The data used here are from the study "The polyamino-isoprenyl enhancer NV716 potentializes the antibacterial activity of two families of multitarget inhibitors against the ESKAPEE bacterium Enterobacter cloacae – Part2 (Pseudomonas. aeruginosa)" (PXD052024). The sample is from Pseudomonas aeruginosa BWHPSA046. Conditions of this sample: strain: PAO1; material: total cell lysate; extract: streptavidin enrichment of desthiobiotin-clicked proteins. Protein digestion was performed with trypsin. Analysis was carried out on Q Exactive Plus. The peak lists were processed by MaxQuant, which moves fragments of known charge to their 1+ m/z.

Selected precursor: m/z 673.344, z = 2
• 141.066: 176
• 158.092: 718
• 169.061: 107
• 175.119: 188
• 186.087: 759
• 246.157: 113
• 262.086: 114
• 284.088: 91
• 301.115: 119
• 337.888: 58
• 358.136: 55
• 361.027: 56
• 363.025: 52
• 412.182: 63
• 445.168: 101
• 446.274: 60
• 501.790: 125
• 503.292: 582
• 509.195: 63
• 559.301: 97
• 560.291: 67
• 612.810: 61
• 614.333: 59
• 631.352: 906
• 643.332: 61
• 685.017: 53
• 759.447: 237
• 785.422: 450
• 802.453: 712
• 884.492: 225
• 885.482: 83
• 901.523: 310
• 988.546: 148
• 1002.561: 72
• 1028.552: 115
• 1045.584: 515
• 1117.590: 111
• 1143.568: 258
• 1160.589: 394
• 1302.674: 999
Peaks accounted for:
158.092: a2
169.061: b2-NH3
175.119: y1
186.087: b2
246.157: y2
284.088: b3-NH3
301.115: b3
358.136: b4
445.168: b5
446.274: y4
503.292: y5
614.333: y6-NH3
631.352: y6
785.422: y7-NH3
802.453: y7
884.492: y8-NH3
901.523: y8
988.546: y9
1028.552: y10-NH3
1045.584: y10
1143.568: y11-NH3
1160.589: y11
Sequence: NADGSVK[Carbamyl]QGSLAR, probability 90%
Modified residues: carbamylation on K7 | Elemental formula: C53H92N20O21 | Monoisotopic mass: 1344.6746 Da | Share of listed intensity explained: 73% | Backbone bonds with an ion: 10 of 12 | Neutral mass: 1344.673 Da